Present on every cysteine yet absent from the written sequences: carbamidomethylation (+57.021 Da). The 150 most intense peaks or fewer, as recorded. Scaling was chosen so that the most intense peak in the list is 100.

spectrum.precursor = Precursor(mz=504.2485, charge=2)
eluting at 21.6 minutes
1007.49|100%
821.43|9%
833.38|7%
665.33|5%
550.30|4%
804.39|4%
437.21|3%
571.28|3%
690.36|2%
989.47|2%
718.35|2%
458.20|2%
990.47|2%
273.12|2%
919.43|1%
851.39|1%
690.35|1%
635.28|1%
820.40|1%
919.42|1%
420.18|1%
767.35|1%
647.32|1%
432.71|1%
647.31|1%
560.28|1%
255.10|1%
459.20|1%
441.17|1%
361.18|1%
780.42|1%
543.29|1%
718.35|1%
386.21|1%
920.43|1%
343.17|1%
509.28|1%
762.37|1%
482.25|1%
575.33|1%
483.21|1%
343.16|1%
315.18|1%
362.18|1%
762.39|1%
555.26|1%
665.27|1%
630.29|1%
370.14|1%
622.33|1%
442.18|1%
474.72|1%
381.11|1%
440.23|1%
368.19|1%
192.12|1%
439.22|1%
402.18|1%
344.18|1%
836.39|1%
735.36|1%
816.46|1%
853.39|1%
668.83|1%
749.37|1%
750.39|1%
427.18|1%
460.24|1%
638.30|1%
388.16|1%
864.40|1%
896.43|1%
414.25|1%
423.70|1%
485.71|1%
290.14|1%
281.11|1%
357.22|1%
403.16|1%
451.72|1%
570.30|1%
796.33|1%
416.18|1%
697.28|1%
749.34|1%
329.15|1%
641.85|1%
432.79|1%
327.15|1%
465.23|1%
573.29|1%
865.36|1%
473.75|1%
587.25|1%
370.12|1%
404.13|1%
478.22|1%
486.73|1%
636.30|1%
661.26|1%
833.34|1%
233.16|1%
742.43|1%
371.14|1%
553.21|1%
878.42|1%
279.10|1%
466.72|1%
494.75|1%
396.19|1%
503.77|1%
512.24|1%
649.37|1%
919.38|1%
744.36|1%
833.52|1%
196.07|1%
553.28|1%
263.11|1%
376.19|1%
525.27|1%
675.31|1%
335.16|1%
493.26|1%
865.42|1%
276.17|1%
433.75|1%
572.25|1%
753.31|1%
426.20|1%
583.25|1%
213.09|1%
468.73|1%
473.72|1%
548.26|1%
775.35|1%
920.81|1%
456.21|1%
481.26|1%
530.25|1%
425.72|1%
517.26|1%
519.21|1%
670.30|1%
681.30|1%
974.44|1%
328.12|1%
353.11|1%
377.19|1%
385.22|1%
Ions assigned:
* 290.14 = y2
* 437.21 = y3
* 550.30 = y4
* 665.33 = y5
* 821.43 = y6
* 468.73 = y7^2
* 343.17 = b3
* 458.20 = b4
* 571.28 = b5
* 718.35 = b6
* 833.38 = b7
* 273.12 = y2-NH3
* 420.18 = y3-NH3
* 647.31 = y5-H2O
* 804.39 = y6-NH3
* 919.43 = y7-NH3
* 441.17 = b4-NH3
* 553.28 = b5-H2O
* 315.18 = a3
* 543.29 = a5
* 690.36 = a6
* 1007.49 = precursor
* 376.19 = int. DIF
* 459.20 = b4+i
* 920.43 = y7-NH3+i
Top hit: ADRDIFDR
Estimated probability: 0.99
Mods: none; Formula: C42H66N14O15; Monoisotopic mass: 1006.4832 Da; Share of listed intensity explained: 73%; Bonds covered: 7 of 7; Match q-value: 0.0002; Peptide ends: one end was not made by the enzyme; Order taken from the database: none

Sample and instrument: Source species: Caulobacter vibrioides NA1000. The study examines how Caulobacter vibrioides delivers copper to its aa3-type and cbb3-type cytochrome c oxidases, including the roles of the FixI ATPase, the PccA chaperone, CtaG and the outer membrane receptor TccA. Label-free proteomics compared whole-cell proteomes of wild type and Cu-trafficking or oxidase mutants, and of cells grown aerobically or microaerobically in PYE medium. Experimental condition: strain: NA1000; material: whole cells. Digestion protease: trypsin. Recorded on timsTOF Pro.